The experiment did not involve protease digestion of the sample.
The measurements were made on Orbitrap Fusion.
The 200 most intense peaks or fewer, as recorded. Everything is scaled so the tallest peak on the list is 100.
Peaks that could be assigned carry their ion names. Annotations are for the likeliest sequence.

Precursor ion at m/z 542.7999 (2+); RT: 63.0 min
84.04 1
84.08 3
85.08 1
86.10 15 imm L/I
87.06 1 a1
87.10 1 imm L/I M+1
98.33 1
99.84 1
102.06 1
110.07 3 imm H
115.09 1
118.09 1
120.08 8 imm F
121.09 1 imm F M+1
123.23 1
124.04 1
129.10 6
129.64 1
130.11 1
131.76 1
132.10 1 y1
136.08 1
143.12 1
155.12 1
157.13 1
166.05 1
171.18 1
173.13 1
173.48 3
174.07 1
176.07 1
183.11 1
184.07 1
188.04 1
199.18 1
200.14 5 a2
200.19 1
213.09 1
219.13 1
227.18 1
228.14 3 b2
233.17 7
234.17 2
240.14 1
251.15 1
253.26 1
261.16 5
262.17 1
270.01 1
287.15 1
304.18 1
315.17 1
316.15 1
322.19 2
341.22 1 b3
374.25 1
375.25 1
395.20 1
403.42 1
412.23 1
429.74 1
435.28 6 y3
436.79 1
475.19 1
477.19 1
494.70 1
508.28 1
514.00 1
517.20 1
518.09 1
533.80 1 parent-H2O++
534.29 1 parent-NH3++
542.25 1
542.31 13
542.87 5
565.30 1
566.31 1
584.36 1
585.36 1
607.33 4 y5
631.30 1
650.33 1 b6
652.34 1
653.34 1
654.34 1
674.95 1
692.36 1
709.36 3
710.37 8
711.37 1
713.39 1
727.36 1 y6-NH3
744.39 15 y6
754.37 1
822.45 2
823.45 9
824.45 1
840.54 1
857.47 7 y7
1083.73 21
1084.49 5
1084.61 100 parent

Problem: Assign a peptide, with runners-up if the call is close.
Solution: NLIHGDFRL, very high, 99%
Apparently also in the isolation window: FLIGSGLKTM[+15.9949] (2+, m/z 541.80): y1 166.05, b2 261.16, b3 374.25, y3 395.20, y4 508.28, y5 565.30, y6 652.34, y7 709.36, y8 822.45